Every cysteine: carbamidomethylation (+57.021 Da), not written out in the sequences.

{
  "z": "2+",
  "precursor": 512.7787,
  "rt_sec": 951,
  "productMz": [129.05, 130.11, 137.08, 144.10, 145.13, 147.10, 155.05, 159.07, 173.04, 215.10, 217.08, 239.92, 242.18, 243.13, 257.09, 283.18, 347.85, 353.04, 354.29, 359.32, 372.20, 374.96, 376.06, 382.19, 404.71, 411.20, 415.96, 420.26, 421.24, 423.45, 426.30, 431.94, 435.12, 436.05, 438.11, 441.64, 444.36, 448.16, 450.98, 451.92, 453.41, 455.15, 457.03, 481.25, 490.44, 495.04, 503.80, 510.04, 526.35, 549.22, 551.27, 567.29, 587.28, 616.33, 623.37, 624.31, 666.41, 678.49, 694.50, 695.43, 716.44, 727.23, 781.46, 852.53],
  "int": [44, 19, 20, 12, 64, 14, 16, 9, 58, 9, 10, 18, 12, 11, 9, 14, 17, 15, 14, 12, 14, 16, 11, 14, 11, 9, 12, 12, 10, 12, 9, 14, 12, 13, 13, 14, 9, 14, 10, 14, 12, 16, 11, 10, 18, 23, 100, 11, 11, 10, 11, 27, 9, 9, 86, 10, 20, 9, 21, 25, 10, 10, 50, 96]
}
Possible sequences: {"TAASAPANVSK(+8.01)": "99%"}
Elemental formula: C36[13C]6H73N11[15N]2O16 | Intensity explained: 48% | Bonds covered: 7 of 10 | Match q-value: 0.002 | Protein match: RalBP1-associated Eps domain-containing protein 1 (REPS1, Q96D71) | Location: 681-691 | Observed mass: 1023.543 Da
Peaks accounted for:
y1-H2O	137.08
a2	145.13
y1 or b2-H2O	155.05
b2	173.04
y2	242.18
y7++	347.85
y4	455.15
b6-H2O	481.25
prec-H2O++	503.80
y5	526.35
y6	623.37
y6 iso1	624.31
b8-H2O	666.41
y7	694.50
y8	781.46
y9	852.53

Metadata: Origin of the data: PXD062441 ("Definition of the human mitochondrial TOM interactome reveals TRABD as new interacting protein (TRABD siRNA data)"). Organism of origin: Homo sapiens. Recorded for this sample: strain: HEK293 Flp-In T-REx; material: whole cell lysate; medium: SILAC DMEM high glucose with 10% dialyzed FBS; time: 72 h after siRNA transfection; silac mix: TRABD siRNA versus non-targeting siRNA. Digestion: trypsin. Run on Orbitrap Ascend, fragmented with HCD. Fragment masses are of low resolution, good to about 0.5 m/z.